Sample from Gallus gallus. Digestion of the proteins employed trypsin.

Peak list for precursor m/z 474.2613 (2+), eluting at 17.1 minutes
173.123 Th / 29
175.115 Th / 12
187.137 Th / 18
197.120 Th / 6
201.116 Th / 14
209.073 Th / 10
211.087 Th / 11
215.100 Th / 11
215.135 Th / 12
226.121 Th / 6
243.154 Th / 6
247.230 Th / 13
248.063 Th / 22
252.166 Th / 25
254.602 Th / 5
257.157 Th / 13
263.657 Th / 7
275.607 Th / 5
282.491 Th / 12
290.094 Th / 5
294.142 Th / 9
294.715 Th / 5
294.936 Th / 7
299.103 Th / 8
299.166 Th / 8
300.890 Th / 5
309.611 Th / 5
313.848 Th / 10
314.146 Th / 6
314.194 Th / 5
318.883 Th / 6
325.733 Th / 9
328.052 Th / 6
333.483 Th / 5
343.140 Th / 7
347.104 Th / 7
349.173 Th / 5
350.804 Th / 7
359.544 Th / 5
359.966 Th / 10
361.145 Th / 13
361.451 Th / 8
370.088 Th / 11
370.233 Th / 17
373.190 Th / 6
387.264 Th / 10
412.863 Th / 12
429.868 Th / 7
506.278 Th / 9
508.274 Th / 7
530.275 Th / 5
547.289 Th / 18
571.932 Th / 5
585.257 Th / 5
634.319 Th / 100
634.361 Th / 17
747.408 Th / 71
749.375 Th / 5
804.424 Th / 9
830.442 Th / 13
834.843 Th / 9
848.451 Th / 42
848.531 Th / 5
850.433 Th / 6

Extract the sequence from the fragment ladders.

Precursor: m/z 474.2613; charge: 2+; neutral mass: 946.508 Da.

Reading from the C-terminal end, the y series starts at water plus a proton (19.018):
y1 175.115: +156.097 = R
y3 387.264: +212.149 = a gap, perhaps L/I + V
y4 547.289: +160.025 = C(+57.02)
y5 634.319: +87.030 = S
y6 747.408: +113.089 = L/I
y7 848.451: +101.043 = T
Between the last y ion and the whole peptide (MH+): 99.06 = V

b ladder from the N-terminus, baseline proton = 1.007:
b2 201.116: +200.109 = a gap, perhaps L/I + S, or T + V
b3 314.194: +113.078 = L/I

What the steps support is VTLSC[Carbamidomethyl]<212.149>R; they leave the rest open. Leu and Ile weigh the same, so both are written L.

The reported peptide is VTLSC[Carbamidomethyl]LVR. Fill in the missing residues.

The gap of 212.149 is LV, calculated 212.152.
Peptide mass: 946.527 Da (calculated).

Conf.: very strong
Identified fragments:
* 175.115 = y1
* 387.264 = y3
* 547.289 = y4
* 634.319 = y5
* 747.408 = y6
* 848.451 = y7
* 201.116 = b2
* 314.194 = b3
* 257.157 = y2-NH3
* 370.233 = y3-NH3
* 530.275 = y4-NH3
* 830.442 = y7-H2O
* 173.123 = a2
* 187.137 = int(TL-CO)
* 215.135 = int(TL)
* 248.063 = int(SC[Carbamidomethyl])
* 343.140 = int(LSC[Carbamidomethyl]-H2O)
* 361.145 = int(LSC[Carbamidomethyl])